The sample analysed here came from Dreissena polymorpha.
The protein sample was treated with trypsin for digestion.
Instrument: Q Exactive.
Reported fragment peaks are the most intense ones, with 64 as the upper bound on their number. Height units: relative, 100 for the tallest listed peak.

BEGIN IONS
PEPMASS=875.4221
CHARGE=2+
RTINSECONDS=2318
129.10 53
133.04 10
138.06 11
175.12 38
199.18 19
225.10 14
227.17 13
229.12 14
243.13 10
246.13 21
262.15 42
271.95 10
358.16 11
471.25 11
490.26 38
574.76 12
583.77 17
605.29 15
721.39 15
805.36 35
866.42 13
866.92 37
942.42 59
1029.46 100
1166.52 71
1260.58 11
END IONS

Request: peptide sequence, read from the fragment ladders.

Precursor at m/z 875.4221 and 2+, hence neutral mass 1748.830 Da.

Stepping through the y ions from the C-terminus, beginning from water plus a proton (19.018):
y1 175.12: +156.10 = R
y2 262.15: +87.03 = S
y4 490.26: +228.11 = a gap, perhaps D + L/I, or E + V, or M + P
y5 605.29: +115.03 = D
y7 805.36: +200.07 = a gap, perhaps A + E
y8 942.42: +137.06 = H
y9 1029.46: +87.04 = S
y10 1166.52: +137.06 = H
Remainder from the last y ion to MH+: 583.32 = an open gap

Reading from the N-terminal end, the b series starts at a proton (1.007):
b2 227.17: +226.16 = tentatively L/I + L/I
b4 471.25: +244.08 = a gap, perhaps D + E, or M(+15.99) + P
b6 721.39: +250.14 = a gap, perhaps H + L/I
b(n) 1260.58: +539.19 = an open gap

b 471.25 plus y 1166.52 differs from the neutral mass plus two protons by 113.07 = L/I

Reading, N- to C-terminus: <gap 226.16><gap 244.08>LHSH<gap 200.07>D<gap 228.11>SR (unresolved stretches are given as masses). Mass does not tell L from I, so L stands for either.

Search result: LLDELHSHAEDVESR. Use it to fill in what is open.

Gap 226.16 -> LL (226.168)
Gap 244.08 -> DE (244.070)
Gap 200.07 -> AE (200.080)
Gap 228.11 -> VE (228.111)
Its calculated mass is 1748.833 Da, and the precursor gives 1748.830.

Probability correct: 99%
Assigned peaks: 175.12: y1, 199.18: a2, 225.10: int HS, 227.17: b2, 229.12: int LD, 243.13: int EL, 262.15: y2, 471.25: b4, 490.26: y4, 574.76: y10-18^2, 583.77: y10^2, 605.29: y5, 721.39: b6, 805.36: y7, 866.42: parent-18^2, 866.92: parent-17^2, 942.42: y8, 1029.46: y9, 1166.52: y10, 1260.58: b11